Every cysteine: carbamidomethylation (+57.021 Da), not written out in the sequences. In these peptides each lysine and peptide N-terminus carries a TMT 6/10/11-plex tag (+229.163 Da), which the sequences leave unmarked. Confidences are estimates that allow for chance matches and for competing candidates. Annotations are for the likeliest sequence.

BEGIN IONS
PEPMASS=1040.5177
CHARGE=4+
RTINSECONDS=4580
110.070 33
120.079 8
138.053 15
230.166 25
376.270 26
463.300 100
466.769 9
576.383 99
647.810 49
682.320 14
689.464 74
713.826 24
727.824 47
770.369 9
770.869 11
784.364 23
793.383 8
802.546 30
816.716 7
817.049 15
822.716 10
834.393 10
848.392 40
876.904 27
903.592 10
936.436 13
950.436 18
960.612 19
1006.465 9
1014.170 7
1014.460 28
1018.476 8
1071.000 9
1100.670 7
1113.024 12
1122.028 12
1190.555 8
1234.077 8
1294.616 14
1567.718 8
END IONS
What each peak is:
110.07,H immonium
120.08,F immonium
230.17,intact tag
376.27,y1+
463.30,y2+
466.77,b4++
576.38,y3+
647.81,b7++
689.46,y4+
727.82,b8++
784.36,b9++
802.55,y5+
822.72,b17+++
848.39,b10++
876.90,b11++
903.59,y6+
950.44,b12++
960.61,y7+
1014.46,b13++
1071.00,b14++
1100.67,y9-CH4SO+
1113.02,b15-NH3++
1294.62,b7+
1567.72,b9+
Best candidate: KESESCDCLQGFQLTHSLGGGTGSGM(ox)GTLLISK
Estimated confidence: 90%
Other candidates: none in contention
Elemental formula: C167[13C]12H295N44[15N]3O59S3 | Calculated monoisotopic mass: 4158.1004 Da | Error: -14.1 ppm | Bonds covered: 17 of 32 | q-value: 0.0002

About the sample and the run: Taxonomy: Mus musculus. Sample details: run type: fraction series; material: striatum; mixed conditions: vehicle + L-dopa and sitagliptin + L-dopa; fraction: fraction 11. Proteins were digested with trypsin. Tandem mass spectra were obtained on Orbitrap Exploris 240 by means of HCD fragmentation.